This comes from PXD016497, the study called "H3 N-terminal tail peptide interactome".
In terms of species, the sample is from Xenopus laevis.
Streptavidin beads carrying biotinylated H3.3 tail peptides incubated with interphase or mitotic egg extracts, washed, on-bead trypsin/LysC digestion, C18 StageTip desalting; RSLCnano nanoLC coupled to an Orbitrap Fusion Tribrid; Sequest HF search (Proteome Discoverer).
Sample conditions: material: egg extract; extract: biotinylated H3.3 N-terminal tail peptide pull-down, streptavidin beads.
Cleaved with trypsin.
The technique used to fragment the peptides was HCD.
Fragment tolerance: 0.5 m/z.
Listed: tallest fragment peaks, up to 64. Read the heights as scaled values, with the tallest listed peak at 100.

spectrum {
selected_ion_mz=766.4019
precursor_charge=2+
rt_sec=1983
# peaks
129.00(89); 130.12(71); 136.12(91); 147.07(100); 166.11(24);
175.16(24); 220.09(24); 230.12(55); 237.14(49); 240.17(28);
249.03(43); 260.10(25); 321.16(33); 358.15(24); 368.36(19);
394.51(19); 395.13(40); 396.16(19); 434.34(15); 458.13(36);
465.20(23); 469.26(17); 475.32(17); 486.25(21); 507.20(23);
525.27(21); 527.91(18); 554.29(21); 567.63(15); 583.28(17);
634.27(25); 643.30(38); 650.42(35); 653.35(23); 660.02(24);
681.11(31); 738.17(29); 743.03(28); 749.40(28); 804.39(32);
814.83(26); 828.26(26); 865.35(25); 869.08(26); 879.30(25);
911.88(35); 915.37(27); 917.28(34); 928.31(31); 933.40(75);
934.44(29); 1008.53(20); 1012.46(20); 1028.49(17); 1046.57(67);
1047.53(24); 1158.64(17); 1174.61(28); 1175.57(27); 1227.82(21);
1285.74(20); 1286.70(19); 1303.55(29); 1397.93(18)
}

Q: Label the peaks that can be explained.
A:
mz,ion
129.00,y1-18
147.07,y1
230.12,b2
260.10,y2
358.15,b3
469.26,b4-17
475.32,y4
486.25,b4
804.39,y7
933.40,y8
934.44,y8 isotope
1028.49,y9-18
1046.57,y9
1047.53,y9 isotope
1158.64,b10
1174.61,y10

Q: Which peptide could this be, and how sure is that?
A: {"TQQQIETEVTNIK": "high, 99%"}

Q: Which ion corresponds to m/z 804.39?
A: m/z: 804.39 | Ion: y7 | Description: the last 7 residues (TEVTNIK), charge 1+

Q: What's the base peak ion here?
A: The peak at m/z 147.07 is assigned to y1, which represents the last residue (K), charge 1+.

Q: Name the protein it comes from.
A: COP9 signalosome subunit 7B L homeolog isoform X1 (cops7b.L, A0A8J0U824), residues 214 to 226; the same sequence is also encoded elsewhere (other genes: 1).